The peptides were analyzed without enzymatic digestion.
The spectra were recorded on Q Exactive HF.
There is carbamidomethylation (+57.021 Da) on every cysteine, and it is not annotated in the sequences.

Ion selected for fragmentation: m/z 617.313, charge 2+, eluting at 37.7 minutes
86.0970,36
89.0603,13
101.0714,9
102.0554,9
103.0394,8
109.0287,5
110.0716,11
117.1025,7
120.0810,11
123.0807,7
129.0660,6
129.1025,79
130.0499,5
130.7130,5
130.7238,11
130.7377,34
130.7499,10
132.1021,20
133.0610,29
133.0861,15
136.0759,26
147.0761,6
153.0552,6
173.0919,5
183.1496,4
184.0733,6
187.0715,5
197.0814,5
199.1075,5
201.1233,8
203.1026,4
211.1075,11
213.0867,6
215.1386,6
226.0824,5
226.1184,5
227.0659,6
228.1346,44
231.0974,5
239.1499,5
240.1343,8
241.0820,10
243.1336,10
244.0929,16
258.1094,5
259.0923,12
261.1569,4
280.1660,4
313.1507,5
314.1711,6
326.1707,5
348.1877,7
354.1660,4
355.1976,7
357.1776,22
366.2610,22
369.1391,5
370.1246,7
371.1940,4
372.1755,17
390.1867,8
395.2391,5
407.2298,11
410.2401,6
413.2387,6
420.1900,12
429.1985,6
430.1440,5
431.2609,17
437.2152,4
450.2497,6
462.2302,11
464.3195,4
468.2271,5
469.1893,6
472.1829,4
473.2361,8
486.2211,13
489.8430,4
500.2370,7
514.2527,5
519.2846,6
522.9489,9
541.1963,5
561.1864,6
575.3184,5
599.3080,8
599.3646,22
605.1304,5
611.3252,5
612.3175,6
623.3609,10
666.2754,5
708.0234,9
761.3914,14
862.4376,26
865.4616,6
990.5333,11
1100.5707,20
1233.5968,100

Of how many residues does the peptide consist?
It has 10 residues.

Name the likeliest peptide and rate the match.
DQKTWLNSKN
Certainty: secure, 99%

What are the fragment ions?
86.0970 is Imm-L/I, 101.0714 is Imm-Q, 133.0610 is y1+, 226.0824 is b2-H2O+, 227.0659 is b2-NH3+, 244.0929 is b2+, 261.1569 is y2+, 348.1877 is y3+, 462.2302 is y4+, 473.2361 is b4+, 575.3184 is y5+, 761.3914 is y6+, 862.4376 is y7+, 990.5333 is y8+, 1100.5707 is y9-H2O+

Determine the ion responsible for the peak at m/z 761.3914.
The ion observed at m/z 761.3914 is y6+. It represents the last 6 residues (WLNSKN), charge 1+.

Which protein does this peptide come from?
Protein CEBPZOS (CEBPZOS, A8MTT3), residues 71 to 80.

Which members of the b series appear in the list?
b2 and b4.